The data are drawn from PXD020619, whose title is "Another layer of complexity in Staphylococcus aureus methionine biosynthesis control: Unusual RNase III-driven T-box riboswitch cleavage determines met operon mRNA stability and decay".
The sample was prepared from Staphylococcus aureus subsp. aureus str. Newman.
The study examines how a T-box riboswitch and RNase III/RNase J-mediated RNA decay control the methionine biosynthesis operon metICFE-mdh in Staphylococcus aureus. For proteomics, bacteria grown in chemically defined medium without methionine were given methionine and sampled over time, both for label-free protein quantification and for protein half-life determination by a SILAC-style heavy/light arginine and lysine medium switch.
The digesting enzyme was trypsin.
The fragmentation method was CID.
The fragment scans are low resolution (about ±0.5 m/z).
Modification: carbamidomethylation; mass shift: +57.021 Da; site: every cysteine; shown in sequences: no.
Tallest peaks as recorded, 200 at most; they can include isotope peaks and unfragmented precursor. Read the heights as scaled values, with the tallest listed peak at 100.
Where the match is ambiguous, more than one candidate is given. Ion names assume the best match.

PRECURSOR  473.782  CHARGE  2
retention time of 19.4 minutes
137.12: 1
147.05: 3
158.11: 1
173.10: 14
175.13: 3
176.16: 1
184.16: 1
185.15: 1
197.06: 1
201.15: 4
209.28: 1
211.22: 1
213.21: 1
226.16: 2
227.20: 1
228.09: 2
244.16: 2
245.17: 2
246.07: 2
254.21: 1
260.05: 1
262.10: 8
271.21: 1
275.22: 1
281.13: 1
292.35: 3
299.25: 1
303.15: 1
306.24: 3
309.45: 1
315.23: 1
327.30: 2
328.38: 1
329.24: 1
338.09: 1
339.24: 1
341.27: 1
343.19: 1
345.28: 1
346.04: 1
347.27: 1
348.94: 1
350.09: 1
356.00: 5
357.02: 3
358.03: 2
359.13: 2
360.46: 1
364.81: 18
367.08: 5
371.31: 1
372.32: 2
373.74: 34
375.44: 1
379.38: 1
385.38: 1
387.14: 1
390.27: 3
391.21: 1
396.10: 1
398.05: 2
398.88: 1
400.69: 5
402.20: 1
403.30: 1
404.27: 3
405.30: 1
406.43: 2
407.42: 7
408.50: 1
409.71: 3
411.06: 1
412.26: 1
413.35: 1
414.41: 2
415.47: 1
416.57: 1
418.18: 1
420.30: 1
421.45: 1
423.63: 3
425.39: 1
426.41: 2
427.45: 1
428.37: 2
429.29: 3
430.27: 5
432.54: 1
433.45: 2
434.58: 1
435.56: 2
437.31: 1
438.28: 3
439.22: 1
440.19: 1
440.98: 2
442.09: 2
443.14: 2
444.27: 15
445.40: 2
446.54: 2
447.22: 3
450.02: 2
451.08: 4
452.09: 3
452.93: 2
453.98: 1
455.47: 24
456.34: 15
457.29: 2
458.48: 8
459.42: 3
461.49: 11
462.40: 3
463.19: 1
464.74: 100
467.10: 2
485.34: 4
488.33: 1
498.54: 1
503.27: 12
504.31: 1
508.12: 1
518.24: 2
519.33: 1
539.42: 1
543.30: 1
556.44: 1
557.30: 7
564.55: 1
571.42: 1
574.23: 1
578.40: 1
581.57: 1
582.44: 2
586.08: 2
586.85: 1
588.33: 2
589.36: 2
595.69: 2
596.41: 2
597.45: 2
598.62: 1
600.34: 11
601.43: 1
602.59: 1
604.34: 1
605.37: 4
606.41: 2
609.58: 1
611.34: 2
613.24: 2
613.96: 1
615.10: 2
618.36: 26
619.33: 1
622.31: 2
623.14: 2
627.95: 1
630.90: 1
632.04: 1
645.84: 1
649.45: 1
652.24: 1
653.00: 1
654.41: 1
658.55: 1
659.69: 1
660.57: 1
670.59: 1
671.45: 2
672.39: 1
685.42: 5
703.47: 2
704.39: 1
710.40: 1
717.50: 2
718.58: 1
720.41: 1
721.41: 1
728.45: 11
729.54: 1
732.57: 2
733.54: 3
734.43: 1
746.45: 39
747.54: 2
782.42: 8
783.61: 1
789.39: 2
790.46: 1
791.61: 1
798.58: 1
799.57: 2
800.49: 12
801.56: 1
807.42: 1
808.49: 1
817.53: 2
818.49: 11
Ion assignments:
y1+ 147.05
y2+ 262.10
y3+ 390.27
y4+ 503.27
y5+ 618.36
y6+ 746.45
y6++ 373.74
b2+ 201.15
b4+ 444.27
b5+ 557.30
b6+ 685.42
b7+ 800.49
y4-H2O+ 485.34
y5-H2O+ 600.34
y6-H2O+ 728.45
y6-H2O++ 364.81
b7-H2O+ 782.42
a2+ 173.10
parent-H2O++ 464.74
b4+ isotope 445.40
y4+ isotope 504.31
y5-H2O+ isotope 601.43
y5+ isotope 619.33
y6-H2O+ isotope 729.54
y6+ isotope 747.54
b7-H2O+ isotope 783.61
b7+ isotope 801.56
Rank 1: SIKDLKDK
Chance of being right: 99%
Lower-ranked matches: none found
PTMs: none; Taxon: Staphylococcus aureus; Precursor neutral mass: 945.549 Da; Residues the ladder does not order: S1-I2